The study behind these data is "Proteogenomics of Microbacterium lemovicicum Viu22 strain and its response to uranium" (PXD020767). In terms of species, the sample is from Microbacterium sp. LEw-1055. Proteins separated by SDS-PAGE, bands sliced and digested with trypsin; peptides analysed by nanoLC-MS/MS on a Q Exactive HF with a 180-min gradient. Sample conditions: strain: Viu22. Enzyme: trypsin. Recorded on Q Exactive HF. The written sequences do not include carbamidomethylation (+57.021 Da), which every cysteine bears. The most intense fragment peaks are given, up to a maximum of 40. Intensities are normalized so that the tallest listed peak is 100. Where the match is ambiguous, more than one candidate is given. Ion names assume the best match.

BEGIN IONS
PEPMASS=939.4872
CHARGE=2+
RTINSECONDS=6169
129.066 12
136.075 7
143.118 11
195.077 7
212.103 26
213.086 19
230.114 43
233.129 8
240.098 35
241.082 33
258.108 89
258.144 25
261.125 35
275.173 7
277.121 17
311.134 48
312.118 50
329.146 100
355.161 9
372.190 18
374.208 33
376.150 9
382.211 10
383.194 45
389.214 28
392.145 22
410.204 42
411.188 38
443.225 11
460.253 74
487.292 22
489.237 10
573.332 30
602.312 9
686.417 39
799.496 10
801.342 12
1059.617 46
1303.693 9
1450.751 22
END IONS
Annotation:
y2 +QK: 275.173
y3 +N: 389.214
y4 +A: 460.253
y5 +I: 573.332
y6 +L: 686.417
y7 +I: 799.496
y9 +PY: 1059.617
y11 +ED: 1303.693
y12 +F: 1450.751
b2 +QE: 258.108
b3 +A: 329.146
y2-NH3: 258.144
y3-NH3: 372.190
y4-NH3: 443.225
b2-H2O: 240.098
b2-NH3: 241.082
b3-H2O: 311.134
b3-NH3: 312.118
b4-H2O: 410.204
b4-NH3: 411.188
b7-H2O: 801.342
a2: 230.114
DP internal: 213.086
PY-CO internal: 233.129
PY internal: 261.125
PYI internal: 374.208
DPY internal: 376.150
FED internal: 392.145
PYIL internal: 487.292
DPYI internal: 489.237
Imm-Y: 136.075
Candidate sequences:
1. QEAVFEDPYILIANQK 0.99
Elemental formula: C86H132N20O27; Calculated mass: 1876.9571 Da; Precursor mass error: +1.5 ppm; Matched intensity: 87%; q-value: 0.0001; Observed mass: 1876.960 Da